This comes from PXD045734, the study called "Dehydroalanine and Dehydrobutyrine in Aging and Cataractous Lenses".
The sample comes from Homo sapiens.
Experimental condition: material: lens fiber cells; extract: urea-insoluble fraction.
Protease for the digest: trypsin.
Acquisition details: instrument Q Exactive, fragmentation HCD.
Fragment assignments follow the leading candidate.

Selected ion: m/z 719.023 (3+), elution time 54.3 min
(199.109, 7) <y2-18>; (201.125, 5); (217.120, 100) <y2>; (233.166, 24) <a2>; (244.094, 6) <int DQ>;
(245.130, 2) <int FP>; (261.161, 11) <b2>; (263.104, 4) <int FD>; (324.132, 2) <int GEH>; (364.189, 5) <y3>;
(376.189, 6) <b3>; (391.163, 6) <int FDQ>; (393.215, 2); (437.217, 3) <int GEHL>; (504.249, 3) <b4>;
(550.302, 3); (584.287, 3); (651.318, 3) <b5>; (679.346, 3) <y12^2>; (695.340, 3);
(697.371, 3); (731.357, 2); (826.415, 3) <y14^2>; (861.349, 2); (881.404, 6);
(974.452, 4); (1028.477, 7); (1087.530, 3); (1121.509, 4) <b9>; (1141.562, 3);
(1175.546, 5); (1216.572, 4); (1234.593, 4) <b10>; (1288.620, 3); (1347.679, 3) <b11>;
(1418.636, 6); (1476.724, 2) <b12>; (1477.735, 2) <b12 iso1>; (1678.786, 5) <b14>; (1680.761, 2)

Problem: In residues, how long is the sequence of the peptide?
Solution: Length: 18 residues.

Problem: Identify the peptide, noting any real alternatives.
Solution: LFDQFFGEHLLESDLFPT (confident, 99%)

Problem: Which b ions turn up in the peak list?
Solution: b2, b3, b4, b5, b9, b10, b11, b12 and b14.

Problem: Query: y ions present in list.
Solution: y2, y3, y12 and y14.